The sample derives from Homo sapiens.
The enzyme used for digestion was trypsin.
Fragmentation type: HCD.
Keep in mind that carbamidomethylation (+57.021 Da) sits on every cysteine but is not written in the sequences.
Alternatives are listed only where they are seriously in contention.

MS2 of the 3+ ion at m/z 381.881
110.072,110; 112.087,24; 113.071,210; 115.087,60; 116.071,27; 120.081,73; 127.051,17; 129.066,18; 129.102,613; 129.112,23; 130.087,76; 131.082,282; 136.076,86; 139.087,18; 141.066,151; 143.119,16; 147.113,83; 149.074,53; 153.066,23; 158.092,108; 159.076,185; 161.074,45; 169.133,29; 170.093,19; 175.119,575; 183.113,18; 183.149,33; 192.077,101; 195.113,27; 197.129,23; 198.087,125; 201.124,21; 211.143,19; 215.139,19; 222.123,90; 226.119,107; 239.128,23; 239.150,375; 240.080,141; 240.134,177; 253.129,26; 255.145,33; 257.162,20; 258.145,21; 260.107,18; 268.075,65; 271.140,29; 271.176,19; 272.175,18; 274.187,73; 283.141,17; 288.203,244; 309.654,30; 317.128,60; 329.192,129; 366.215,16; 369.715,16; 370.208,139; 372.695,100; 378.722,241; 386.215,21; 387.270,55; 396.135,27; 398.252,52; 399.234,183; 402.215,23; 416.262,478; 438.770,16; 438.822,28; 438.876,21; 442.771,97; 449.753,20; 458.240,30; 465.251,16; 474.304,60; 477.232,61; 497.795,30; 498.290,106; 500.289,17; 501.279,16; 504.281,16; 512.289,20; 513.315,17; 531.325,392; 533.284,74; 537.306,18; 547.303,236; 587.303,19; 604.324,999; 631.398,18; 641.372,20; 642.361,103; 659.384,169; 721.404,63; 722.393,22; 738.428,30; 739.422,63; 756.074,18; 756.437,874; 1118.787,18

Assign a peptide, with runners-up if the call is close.
MQKPQGSLVR (near certain)

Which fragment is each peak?
y7: 756.437
y1: 175.119
y5: 531.325
y7++: 378.722
GSL-H2O internal: 240.134
y6: 659.384
y7-NH3++: 370.208
y1-NH3: 158.092
y9-NH3++: 498.290
y6-NH3: 642.361
y8++: 442.771
y2: 274.187
y4: 474.304
y3: 387.270
y7-H2O: 738.428
y9-H2O++: 497.795
Imm-R-NH3: 112.087
Imm-R: 129.112
GSL internal: 258.145
y6-H2O: 641.372
y2-NH3: 257.162
b2: 260.107
y5-H2O: 513.315
PQG internal: 283.141
y7-H2O++: 369.715

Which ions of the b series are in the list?
b2.